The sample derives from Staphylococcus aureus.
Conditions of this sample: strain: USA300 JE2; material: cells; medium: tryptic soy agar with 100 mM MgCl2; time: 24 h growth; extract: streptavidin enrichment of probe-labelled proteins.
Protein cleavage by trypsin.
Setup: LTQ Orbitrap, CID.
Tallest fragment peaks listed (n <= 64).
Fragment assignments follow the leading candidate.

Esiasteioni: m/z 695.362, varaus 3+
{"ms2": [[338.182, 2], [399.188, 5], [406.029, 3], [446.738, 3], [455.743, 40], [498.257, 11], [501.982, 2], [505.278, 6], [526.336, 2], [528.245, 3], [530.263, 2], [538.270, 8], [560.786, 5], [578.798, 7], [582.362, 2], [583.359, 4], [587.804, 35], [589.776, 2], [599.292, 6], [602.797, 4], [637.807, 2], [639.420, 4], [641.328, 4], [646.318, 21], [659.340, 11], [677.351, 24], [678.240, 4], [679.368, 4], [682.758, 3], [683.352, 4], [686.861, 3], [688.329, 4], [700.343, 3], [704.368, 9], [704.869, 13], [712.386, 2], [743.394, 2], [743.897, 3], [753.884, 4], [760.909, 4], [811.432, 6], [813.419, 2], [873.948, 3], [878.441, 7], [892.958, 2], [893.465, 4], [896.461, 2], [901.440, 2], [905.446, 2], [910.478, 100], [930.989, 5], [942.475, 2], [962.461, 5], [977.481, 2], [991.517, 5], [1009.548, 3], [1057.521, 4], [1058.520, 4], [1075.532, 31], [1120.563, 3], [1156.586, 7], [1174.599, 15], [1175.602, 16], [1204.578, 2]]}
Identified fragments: 338.182 = y2, 599.292 = y4, 700.343 = y5, 813.419 = y6, 910.478 = y7, 455.743 = y7++, 1009.548 = y8, 505.278 = y8++, 704.368 = y12++, 760.909 = y13++, 811.432 = y14++, 892.958 = y15++, 677.351 = b6, 1075.532 = b10, 1174.599 = b11, 446.738 = y7-H2O++, 659.340 = b6-H2O, 1057.521 = b10-H2O, 1156.586 = b11-H2O, 399.188 = int(PTAE), 498.257 = int(PTAEV), 704.869 = y12++ M+1, 893.465 = y15++ M+1, 1058.520 = b10-H2O M+1, 1175.602 = b11 M+1
Peptide call: EGLYTIPTAEVPLTNFYR
Conf.: 0.99
Close rivals: n/a
Mods: none
Neutral mass: 2083.064 Da
Residues the ladder does not order: E1-L3, P7-E10, N15-F16, Y17-R18